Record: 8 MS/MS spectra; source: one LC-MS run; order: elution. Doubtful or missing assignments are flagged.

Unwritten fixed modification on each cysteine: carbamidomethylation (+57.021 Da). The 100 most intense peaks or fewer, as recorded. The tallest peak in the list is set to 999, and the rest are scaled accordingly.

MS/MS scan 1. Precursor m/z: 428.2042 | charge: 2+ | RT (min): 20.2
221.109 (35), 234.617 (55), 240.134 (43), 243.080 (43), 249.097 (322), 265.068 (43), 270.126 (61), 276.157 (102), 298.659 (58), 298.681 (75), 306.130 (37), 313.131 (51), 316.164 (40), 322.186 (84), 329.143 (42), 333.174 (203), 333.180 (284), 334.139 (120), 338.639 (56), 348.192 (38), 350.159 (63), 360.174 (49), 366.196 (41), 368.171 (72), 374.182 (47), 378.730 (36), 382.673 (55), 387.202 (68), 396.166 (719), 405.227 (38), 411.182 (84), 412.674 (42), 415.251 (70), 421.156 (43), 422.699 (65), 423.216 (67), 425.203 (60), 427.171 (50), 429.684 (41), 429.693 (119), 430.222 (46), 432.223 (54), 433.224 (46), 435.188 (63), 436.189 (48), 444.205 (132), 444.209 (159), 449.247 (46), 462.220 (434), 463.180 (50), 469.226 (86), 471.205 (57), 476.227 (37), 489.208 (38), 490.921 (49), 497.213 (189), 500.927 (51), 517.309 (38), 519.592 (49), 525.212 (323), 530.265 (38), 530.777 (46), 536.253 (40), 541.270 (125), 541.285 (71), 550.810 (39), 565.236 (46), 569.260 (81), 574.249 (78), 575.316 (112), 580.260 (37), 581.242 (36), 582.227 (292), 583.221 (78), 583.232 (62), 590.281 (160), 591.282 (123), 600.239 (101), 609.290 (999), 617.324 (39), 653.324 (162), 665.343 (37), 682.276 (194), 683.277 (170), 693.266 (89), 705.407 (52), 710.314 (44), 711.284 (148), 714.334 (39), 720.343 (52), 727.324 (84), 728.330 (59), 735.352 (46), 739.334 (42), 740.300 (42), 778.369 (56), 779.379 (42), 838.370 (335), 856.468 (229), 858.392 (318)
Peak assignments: nothing assigned
First choice: none found

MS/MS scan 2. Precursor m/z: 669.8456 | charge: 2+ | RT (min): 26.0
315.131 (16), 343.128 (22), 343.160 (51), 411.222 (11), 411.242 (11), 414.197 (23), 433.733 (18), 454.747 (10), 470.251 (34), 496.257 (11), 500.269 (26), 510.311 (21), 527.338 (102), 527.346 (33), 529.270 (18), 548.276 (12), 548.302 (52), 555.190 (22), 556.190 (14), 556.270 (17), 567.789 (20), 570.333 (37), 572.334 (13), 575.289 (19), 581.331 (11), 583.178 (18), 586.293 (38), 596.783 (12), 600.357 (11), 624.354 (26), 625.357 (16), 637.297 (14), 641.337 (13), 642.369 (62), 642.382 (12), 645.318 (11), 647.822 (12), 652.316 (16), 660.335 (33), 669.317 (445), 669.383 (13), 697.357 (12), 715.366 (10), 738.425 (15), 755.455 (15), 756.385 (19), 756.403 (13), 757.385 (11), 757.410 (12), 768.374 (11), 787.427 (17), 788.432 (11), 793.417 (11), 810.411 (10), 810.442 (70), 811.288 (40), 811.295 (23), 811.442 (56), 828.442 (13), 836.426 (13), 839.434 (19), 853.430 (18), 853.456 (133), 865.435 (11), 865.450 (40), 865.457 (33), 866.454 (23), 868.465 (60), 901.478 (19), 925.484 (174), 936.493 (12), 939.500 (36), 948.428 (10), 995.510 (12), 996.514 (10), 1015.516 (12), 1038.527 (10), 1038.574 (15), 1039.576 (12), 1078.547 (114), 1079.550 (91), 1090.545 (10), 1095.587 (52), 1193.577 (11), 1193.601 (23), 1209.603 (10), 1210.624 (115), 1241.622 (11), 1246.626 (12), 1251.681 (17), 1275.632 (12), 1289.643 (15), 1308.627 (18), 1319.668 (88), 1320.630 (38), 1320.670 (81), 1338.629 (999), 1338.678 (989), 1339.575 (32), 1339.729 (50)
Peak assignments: nothing assigned
First choice: none found

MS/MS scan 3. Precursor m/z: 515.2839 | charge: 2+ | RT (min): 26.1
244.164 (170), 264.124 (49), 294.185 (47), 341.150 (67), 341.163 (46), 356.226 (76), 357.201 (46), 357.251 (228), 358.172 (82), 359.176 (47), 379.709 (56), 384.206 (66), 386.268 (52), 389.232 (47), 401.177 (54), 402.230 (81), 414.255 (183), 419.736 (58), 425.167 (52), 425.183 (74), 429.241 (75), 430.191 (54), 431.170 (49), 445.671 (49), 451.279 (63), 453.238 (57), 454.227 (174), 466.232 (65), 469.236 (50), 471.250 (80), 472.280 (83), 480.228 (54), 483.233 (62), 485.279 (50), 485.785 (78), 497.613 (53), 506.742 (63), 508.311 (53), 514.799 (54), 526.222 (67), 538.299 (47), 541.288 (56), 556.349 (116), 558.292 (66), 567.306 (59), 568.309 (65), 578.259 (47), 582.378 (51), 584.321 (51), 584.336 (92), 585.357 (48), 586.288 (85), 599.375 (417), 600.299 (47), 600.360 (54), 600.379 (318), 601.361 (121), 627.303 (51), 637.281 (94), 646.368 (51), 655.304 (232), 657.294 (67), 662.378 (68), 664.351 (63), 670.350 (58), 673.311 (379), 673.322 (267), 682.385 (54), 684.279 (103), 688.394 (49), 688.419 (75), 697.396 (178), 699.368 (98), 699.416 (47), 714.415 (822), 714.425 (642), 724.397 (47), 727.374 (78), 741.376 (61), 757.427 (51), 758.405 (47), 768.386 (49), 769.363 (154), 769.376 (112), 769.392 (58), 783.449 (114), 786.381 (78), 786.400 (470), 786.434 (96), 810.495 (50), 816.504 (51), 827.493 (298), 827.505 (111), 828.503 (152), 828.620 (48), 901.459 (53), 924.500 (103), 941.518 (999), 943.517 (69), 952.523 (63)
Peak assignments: nothing assigned
First choice: no peptide assigned

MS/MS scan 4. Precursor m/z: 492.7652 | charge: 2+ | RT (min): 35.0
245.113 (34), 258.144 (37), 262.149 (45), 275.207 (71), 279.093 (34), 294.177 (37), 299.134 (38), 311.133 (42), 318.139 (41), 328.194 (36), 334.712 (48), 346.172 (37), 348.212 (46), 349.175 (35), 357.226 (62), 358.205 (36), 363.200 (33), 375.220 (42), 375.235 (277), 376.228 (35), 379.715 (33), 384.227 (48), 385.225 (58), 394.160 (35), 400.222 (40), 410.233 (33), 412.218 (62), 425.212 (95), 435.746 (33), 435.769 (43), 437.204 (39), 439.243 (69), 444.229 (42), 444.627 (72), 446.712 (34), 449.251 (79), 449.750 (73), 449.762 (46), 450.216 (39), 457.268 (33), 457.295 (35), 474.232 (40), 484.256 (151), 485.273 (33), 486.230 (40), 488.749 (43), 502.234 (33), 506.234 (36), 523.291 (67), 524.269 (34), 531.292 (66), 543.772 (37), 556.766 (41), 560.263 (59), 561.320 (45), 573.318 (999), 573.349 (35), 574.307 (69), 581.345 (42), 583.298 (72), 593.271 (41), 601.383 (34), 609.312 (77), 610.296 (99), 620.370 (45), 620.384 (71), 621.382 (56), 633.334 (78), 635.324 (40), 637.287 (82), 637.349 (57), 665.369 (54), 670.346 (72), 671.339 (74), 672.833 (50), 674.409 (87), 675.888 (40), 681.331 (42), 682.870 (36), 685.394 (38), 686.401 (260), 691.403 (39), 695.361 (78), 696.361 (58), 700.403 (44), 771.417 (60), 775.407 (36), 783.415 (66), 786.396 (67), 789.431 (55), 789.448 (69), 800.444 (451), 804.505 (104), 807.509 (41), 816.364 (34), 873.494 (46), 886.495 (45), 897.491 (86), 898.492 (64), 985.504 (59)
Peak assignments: nothing assigned
First choice: no peptide assigned

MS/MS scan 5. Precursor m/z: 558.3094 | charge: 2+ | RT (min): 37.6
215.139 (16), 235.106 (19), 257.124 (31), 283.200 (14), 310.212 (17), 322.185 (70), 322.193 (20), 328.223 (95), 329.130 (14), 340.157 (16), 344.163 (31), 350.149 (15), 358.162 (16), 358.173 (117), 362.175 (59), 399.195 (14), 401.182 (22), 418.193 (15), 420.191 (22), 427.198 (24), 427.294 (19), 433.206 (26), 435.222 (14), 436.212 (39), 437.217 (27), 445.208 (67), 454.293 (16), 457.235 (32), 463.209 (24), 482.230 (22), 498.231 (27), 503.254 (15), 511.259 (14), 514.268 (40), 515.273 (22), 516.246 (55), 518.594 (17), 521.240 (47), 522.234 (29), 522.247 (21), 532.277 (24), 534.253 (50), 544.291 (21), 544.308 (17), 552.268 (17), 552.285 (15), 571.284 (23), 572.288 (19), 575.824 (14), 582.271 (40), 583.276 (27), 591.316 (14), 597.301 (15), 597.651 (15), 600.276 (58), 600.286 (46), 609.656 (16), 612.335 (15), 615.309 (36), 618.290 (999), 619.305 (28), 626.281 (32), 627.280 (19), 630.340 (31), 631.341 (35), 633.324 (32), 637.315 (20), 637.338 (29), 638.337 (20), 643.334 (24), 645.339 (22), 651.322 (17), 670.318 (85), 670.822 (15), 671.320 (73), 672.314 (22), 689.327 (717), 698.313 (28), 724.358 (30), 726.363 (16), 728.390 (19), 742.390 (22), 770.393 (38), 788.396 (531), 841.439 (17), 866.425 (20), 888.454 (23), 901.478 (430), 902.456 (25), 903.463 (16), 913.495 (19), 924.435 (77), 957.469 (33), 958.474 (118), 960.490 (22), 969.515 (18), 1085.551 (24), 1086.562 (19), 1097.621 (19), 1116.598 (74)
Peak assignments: nothing assigned
First choice: none found

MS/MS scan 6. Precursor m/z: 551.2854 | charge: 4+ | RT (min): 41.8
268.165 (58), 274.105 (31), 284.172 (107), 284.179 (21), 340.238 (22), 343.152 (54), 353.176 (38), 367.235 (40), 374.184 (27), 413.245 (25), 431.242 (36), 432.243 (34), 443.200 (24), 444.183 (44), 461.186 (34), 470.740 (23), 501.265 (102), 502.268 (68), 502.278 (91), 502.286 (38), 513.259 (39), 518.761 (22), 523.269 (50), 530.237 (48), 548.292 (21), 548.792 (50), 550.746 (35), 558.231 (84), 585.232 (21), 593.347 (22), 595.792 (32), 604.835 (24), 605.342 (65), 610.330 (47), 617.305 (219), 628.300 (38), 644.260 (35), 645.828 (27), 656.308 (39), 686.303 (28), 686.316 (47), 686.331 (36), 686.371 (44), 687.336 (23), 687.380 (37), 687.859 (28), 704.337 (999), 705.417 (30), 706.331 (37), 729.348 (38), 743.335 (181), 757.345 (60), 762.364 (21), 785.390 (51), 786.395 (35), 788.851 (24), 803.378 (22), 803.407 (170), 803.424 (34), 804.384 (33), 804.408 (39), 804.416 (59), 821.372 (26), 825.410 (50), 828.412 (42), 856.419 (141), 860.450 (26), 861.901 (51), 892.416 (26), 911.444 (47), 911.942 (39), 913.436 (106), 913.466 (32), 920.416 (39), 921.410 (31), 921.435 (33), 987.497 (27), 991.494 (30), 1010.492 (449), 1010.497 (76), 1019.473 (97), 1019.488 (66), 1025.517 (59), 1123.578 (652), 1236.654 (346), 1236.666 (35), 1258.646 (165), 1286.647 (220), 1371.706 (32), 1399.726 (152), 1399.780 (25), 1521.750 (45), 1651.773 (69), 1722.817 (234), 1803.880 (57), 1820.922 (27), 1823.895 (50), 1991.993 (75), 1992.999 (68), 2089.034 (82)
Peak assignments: nothing assigned
First choice: no confident match

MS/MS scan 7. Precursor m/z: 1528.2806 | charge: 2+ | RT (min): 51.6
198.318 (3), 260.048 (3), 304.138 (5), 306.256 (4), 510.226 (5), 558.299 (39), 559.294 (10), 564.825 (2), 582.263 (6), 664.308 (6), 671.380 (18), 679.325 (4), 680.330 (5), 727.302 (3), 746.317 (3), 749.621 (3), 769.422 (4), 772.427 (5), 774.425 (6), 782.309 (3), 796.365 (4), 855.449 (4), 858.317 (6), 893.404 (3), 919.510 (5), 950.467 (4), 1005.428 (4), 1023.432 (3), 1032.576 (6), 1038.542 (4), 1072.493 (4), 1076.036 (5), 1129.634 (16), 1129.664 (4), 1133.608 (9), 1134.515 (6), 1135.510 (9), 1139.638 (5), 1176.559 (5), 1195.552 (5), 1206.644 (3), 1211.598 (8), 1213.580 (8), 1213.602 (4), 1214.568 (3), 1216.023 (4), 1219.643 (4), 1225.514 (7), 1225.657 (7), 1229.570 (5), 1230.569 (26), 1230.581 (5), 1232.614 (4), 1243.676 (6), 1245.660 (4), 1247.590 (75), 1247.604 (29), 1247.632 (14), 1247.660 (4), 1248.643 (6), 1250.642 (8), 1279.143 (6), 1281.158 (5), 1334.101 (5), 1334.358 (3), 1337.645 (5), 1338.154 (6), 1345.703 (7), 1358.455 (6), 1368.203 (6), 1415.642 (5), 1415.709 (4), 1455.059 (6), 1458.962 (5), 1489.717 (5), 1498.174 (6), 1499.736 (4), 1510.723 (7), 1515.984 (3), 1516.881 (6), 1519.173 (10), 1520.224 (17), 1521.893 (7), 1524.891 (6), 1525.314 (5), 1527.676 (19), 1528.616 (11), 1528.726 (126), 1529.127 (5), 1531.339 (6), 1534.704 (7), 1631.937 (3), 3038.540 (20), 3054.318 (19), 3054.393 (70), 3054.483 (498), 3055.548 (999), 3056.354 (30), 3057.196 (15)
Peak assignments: 558.299 -> y5+; 671.380 -> y6+; 772.427 -> y7+; 919.510 -> y8+; 1032.576 -> y9+; 1129.634 -> y10+; 1243.676 -> y11+; 1134.515 -> b11+; 1247.604 -> b12+; 1225.657 -> y11-H2O+; 1279.143 -> y24-H2O++; 1229.570 -> b12-H2O+; 1230.569 -> b12-NH3+; 1135.510 -> b11+ isotope; 1230.581 -> b12-H2O+ isotope
First choice: ASYGTQGNQNLIPPAQGNNPIFTLPNATR via the M+1 peak [possible]

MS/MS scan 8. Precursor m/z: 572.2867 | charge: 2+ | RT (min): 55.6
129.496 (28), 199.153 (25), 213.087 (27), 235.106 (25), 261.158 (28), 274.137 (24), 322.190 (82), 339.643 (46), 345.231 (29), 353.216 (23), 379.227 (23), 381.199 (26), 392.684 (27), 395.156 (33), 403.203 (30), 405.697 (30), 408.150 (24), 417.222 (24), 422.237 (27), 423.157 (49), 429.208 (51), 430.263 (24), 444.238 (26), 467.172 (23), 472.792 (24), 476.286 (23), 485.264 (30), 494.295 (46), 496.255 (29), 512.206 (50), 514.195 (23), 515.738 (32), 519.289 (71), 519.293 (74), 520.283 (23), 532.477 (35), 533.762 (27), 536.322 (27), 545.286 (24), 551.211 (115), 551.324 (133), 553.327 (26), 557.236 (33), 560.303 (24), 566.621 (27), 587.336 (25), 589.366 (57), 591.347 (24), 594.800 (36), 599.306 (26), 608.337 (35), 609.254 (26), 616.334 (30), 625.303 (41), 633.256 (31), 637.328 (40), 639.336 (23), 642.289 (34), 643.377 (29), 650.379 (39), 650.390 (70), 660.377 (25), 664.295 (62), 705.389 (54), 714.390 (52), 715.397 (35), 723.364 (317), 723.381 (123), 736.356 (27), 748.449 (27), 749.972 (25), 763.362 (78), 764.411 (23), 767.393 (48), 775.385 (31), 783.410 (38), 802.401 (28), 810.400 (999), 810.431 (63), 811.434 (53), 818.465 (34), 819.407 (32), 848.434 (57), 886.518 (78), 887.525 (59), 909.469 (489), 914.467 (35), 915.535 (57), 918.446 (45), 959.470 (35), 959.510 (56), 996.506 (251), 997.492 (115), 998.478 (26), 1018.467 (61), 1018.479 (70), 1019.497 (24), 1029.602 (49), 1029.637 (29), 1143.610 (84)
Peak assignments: nothing assigned
First choice: none found

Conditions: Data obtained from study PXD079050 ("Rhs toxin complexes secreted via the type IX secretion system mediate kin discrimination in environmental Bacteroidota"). Sample: Chryseobacterium nematophagum. Conditions of this sample: material: culture supernatant (secreted proteins); time: overnight culture; extract: TCA precipitation. Digestion of the proteins employed trypsin. The instrument used was timsTOF HT.